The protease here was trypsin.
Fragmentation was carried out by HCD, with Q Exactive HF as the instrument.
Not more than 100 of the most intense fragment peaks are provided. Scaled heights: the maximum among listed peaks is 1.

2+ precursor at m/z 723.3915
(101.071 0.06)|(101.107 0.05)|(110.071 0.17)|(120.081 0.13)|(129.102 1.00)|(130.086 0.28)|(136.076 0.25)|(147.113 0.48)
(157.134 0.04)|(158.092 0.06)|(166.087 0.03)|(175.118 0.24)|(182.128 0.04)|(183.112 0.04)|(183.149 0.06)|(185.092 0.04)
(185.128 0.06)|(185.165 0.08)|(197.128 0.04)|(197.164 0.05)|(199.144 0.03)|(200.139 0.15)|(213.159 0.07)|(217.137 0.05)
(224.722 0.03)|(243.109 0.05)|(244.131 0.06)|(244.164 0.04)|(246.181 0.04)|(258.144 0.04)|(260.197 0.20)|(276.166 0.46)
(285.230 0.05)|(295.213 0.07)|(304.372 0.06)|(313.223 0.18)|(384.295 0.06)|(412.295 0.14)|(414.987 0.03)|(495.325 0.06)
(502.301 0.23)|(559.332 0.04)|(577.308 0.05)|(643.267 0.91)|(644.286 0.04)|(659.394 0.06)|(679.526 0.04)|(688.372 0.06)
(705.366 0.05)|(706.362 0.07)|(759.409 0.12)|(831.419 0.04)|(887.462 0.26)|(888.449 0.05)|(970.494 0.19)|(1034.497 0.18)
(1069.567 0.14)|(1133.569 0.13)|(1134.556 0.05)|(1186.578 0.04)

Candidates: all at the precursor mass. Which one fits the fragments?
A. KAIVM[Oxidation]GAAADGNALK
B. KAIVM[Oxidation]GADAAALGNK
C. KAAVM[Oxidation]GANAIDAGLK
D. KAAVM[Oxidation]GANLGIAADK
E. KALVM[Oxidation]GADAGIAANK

Choice A (KAIVM[Oxidation]GAAADGNALK). b and y ion matches: 13 for A, 10 for B, 4 for C, 2 for D and 9 for E.

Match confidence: high
What each peak is: a1 at 101.107; y1-H2O at 129.102; y1-NH3 at 130.086; y1 at 147.113; b2-H2O at 182.128; b2-NH3 at 183.112; b2 at 200.139; GNA internal at 243.109; y2 at 260.197; a3 at 285.230; b3-H2O at 295.213; b3 at 313.223; b4 at 412.295; y5 at 502.301; b5 at 559.332; y7 at 688.372; y8 at 759.409; y10 at 887.462; y11-CH4SO at 970.494; y11 at 1034.497; y12-CH4SO at 1069.567; y12 at 1133.569; b13 at 1186.578